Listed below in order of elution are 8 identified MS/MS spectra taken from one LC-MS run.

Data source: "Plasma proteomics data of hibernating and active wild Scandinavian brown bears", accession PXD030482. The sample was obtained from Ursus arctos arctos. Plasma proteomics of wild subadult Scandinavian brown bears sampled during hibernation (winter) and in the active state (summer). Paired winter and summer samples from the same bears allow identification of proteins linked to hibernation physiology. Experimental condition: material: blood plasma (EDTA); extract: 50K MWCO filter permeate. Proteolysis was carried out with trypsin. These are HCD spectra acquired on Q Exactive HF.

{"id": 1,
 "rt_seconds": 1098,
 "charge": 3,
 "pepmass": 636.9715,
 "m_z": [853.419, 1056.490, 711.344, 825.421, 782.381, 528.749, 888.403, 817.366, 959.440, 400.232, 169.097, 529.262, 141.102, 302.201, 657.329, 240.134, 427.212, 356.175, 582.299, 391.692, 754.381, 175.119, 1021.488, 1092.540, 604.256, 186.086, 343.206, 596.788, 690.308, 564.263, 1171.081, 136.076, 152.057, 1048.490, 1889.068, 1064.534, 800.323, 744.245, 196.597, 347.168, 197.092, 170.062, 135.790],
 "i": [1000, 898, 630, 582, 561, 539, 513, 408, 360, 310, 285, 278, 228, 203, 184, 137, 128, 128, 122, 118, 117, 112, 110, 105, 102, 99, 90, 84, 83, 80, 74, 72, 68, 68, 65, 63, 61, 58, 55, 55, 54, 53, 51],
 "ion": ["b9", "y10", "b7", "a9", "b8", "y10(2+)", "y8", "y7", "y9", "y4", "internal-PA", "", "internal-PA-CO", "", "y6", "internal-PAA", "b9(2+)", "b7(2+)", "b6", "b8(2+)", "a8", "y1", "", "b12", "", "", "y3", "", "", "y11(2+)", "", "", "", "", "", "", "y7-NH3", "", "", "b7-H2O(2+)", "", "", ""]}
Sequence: RPAAGEEAAPAAC[+57.0215]QEGPAR, 0.99

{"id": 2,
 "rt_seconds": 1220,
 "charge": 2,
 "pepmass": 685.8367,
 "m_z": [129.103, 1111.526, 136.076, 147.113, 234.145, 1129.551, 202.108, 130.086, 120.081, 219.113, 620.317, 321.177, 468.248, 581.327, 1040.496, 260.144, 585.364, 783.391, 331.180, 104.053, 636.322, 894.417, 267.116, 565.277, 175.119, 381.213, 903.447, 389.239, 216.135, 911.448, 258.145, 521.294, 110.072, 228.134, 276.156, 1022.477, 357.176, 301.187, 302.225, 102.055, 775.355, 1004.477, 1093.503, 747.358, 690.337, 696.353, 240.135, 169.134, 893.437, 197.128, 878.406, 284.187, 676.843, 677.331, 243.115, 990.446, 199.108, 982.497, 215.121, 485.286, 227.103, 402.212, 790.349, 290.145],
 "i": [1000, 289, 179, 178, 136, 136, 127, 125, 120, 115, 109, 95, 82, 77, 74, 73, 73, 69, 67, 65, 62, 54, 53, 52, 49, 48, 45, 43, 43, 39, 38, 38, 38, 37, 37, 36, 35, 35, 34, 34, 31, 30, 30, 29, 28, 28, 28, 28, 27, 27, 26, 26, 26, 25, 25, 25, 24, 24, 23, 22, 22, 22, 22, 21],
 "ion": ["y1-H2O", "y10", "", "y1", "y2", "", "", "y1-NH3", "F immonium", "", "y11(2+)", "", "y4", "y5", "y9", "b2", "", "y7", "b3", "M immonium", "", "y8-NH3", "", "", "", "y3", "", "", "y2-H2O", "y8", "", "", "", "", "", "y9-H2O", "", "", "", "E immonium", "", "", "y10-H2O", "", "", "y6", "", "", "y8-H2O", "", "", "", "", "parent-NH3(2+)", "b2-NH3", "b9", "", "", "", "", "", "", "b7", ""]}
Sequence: MKAEQSDLSFSK, 0.99

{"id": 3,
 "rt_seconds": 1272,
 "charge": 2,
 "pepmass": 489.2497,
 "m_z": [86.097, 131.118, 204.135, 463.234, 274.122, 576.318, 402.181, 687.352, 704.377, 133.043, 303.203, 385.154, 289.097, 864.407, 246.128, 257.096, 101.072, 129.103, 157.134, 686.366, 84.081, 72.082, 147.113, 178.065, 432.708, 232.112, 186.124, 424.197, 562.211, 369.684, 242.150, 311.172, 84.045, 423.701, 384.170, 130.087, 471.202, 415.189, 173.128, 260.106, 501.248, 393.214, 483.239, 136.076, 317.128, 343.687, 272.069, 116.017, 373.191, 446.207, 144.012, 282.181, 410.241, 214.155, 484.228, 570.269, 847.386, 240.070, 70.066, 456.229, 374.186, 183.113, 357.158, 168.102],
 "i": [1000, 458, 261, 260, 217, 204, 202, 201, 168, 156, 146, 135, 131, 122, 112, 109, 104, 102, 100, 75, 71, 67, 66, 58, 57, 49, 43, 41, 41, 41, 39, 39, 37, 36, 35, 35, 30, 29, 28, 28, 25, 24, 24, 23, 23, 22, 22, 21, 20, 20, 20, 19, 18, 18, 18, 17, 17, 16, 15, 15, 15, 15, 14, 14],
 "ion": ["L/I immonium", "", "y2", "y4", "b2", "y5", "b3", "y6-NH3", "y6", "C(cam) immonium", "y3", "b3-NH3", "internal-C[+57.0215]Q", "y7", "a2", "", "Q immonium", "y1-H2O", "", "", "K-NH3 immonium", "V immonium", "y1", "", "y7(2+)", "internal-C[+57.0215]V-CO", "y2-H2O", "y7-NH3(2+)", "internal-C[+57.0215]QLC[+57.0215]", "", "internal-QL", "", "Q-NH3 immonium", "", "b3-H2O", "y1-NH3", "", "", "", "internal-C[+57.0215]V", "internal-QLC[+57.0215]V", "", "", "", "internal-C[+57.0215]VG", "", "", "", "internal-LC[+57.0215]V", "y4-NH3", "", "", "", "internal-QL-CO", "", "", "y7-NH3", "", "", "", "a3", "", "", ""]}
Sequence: LC[+57.0215]QLC[+57.0215]VGK, 0.99

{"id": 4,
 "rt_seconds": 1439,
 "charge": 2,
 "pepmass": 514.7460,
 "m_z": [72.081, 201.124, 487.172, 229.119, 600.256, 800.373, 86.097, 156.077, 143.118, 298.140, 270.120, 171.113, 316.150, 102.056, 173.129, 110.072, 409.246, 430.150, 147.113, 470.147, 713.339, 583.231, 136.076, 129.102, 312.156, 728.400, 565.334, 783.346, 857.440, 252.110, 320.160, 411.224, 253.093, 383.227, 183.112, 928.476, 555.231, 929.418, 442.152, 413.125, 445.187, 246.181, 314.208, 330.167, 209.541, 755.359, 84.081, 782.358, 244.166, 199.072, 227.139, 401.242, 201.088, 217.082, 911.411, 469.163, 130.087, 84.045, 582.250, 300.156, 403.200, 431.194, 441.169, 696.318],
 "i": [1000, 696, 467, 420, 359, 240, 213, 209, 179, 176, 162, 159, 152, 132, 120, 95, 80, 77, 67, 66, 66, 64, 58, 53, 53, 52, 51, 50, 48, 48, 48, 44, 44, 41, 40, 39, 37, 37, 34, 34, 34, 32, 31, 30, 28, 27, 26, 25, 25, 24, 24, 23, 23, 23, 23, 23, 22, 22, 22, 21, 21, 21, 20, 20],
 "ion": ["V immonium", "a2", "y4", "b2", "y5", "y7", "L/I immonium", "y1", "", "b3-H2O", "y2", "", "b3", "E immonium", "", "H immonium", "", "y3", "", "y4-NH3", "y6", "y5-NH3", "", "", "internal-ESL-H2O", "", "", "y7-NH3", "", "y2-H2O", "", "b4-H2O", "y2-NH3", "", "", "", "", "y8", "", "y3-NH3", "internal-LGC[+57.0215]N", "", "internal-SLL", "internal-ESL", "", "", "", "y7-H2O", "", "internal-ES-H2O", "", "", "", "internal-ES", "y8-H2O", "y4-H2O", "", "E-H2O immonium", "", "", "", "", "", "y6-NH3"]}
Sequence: VESLLGC[+57.0215]NH, 0.99
Probable co-eluting peptide: VAEYGVYVK [z=2] - 147.113 = y1, 171.113 = b2, 246.181 = y2, 300.156 = b3, 409.246 = y3, 565.334 = y5, 728.400 = y6, 857.440 = y7, 928.476 = y8

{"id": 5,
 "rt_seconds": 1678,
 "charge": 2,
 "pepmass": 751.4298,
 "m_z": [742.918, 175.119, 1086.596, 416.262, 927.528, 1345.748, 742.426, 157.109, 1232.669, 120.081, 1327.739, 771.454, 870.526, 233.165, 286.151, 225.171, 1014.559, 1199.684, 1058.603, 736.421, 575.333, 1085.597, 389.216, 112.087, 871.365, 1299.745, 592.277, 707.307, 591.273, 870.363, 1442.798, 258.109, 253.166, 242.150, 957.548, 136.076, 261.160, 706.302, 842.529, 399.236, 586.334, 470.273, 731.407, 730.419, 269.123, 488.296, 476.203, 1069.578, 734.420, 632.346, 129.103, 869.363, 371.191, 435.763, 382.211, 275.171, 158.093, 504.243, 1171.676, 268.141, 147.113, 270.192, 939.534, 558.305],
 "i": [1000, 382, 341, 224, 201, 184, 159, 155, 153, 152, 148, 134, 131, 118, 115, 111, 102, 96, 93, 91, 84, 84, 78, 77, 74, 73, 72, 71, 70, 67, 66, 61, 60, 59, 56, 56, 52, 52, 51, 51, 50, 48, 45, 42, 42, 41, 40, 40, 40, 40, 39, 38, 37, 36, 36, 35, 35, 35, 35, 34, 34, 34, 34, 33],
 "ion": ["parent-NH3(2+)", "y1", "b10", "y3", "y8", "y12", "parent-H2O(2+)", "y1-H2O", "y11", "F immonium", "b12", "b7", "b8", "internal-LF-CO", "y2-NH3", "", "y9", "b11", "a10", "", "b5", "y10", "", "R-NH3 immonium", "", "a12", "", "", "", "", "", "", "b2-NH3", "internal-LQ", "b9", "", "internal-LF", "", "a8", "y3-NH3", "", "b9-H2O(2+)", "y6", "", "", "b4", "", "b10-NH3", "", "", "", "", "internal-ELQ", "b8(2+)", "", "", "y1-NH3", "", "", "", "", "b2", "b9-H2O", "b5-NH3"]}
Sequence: RLFASPVVSELQR, 0.99

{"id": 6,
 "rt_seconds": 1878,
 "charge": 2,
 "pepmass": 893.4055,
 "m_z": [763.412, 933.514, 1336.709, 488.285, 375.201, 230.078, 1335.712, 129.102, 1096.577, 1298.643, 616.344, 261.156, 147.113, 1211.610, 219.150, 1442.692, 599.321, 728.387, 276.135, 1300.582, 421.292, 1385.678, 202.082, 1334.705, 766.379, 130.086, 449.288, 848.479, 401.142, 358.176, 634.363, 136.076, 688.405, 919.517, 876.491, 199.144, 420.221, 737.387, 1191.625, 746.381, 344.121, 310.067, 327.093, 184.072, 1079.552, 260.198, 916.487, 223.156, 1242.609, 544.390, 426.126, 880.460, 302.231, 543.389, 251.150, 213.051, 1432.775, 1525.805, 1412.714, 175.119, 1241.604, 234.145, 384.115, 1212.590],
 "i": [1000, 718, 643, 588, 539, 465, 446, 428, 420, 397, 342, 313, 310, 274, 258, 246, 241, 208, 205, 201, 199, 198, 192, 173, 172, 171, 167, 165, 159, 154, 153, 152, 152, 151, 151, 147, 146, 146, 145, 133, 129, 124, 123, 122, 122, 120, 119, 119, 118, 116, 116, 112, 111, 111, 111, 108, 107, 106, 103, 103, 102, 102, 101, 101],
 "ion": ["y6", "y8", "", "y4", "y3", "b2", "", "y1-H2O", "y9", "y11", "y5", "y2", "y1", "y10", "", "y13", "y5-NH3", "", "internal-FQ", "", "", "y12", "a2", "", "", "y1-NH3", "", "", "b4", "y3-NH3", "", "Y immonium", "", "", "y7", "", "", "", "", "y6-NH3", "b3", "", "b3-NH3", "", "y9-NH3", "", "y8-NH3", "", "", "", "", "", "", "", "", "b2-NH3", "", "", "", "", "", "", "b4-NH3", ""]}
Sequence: NDNGSSDYGIFQLNNK, 0.99

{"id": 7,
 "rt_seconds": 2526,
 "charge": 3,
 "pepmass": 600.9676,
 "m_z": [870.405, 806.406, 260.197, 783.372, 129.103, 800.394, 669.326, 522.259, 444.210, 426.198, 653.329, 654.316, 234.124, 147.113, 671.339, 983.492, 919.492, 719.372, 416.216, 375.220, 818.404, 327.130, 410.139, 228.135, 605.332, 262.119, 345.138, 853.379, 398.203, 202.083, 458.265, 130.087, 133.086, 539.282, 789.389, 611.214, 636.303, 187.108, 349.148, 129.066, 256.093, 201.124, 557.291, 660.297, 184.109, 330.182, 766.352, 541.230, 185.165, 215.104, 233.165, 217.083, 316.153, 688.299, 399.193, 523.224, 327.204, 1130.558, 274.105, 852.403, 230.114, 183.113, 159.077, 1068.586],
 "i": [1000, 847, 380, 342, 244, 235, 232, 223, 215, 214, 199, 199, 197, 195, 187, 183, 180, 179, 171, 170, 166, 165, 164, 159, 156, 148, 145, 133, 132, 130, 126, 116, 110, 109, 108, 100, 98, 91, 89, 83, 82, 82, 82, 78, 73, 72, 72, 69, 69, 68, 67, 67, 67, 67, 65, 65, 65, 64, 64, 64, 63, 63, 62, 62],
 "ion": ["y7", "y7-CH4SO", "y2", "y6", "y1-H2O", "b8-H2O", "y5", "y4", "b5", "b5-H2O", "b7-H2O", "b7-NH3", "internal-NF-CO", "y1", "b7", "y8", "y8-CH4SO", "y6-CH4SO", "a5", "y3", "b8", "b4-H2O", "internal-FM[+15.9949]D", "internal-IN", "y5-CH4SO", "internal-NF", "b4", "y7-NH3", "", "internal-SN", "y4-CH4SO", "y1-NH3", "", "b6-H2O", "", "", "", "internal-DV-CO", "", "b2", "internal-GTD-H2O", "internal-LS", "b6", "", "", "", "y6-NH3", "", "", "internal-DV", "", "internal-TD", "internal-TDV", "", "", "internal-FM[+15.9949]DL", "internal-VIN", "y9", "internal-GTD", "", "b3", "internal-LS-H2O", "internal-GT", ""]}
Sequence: AGTDVINFLSNFM[+15.9949]DLK, 0.99

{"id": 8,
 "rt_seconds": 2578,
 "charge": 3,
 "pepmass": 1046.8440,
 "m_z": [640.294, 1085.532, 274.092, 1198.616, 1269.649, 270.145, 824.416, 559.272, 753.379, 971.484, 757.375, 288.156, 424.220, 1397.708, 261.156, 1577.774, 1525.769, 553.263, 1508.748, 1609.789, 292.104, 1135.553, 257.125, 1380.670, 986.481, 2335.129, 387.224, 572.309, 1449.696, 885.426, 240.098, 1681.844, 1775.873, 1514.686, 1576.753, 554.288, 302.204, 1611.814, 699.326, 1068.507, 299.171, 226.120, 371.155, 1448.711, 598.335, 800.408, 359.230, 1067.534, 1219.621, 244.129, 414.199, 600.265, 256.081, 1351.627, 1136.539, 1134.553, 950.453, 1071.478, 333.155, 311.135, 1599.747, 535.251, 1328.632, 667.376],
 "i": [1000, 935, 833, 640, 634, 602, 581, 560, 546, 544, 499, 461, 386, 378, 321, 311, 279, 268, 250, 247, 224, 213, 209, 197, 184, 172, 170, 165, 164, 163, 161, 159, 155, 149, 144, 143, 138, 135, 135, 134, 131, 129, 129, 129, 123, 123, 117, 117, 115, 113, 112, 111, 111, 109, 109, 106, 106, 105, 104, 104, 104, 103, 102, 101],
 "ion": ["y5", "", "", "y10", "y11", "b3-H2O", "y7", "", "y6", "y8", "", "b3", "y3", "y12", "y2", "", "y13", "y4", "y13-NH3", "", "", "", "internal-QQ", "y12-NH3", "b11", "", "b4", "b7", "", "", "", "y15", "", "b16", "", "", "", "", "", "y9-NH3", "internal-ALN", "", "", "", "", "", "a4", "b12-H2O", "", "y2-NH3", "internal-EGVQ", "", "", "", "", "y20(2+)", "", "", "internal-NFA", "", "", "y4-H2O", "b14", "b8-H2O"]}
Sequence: SSLVGGALDADVNEEGVQQALNFALSEYNK, 0.99